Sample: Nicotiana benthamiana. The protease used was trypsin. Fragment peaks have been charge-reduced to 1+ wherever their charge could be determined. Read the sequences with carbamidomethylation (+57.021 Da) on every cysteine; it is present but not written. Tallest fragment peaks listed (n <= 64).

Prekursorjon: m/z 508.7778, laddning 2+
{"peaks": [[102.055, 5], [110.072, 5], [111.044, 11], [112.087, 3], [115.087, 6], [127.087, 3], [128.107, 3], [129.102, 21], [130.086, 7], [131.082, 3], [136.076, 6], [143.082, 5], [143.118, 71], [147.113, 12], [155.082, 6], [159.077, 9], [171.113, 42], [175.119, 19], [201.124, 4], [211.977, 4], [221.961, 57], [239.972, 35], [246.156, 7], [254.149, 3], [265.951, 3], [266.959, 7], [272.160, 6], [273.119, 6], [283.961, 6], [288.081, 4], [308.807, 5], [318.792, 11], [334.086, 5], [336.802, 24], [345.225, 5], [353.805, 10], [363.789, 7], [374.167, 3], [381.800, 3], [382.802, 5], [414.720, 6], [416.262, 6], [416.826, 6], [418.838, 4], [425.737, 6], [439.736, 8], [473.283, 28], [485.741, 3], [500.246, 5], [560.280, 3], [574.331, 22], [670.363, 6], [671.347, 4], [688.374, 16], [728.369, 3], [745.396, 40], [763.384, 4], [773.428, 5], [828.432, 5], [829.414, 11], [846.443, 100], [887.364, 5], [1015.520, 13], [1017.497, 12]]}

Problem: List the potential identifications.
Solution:
1. AVTGNTGAVAR: 0.99

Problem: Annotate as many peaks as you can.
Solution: 112.087 immonium R-NH3 | 131.082 int. TG-CO | 143.118 a2 | 159.077 int. TG | 171.113 b2 | 175.119 y1 | 201.124 int. VT | 246.156 y2 | 254.149 b3-H2O | 272.160 b3 | 273.119 int. TGN | 345.225 y3 | 374.167 int. TGNT | 414.720 y9-H2O^2 | 416.262 y4 | 473.283 y5 | 574.331 y6 | 670.363 y7-H2O | 671.347 y7-NH3 | 688.374 y7 | 728.369 y8-NH3 | 745.396 y8 | 828.432 y9-H2O | 829.414 y9-NH3 | 846.443 y9

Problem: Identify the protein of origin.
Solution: Vesicle-associated membrane protein 714 isoform X1 (LOC104237012, A0A1U7XR09, Nicotiana sylvestris), residues 20 to 30; it is shared, with other genes numbering 3.

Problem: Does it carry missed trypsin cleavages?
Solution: No missed cleavages.

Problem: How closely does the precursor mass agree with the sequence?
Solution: The expected m/z is 508.7778, making the error 0.0 ppm.

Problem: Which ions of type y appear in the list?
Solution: y1, y2, y3, y4, y5, y6, y7, y8 and y9.